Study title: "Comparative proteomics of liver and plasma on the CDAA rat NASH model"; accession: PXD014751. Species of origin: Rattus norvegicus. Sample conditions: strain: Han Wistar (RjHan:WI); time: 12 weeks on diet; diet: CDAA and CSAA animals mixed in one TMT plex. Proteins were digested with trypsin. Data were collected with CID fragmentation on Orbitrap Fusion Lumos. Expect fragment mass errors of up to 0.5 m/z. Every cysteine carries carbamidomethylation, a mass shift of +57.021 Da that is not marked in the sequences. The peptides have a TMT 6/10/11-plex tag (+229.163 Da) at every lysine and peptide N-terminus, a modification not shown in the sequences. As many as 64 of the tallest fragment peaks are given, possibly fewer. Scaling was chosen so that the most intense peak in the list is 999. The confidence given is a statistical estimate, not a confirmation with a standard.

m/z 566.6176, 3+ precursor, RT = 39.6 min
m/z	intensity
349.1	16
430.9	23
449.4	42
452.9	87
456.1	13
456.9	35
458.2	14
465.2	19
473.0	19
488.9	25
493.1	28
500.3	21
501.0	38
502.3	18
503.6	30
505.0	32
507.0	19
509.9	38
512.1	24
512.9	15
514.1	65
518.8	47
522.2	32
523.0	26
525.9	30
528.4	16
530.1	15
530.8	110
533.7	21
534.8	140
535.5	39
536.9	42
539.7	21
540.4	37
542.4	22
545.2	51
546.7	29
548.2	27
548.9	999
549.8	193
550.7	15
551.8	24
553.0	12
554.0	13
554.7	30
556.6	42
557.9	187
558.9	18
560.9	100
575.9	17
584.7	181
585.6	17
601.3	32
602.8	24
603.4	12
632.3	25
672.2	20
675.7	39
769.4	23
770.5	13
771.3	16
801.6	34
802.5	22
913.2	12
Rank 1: TTVTHQEAHDSSR 0.95
Mass error: -1.3 ppm | Matched intensity: 42% | Bond coverage: 6 of 12 | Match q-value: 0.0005 | From protein: HCLS1-associated protein X-1 (Hax1, Q7TSE9) | Cleavage: one end was not made by the enzyme | Order taken from the database: T1-V3, H9-R13
What each peak is: 601.3: y(5); 672.2: y(6) +A; 533.7: y(9)(2+) +HQE; 584.7: y(10)(2+) +T; 632.3: b(4); 769.4: b(5) +H; 449.4: b(6)(2+) +Q; 548.9: b(8)(2+) +EA; 560.9: prec-H2O(3+); 770.5: b(5) 13C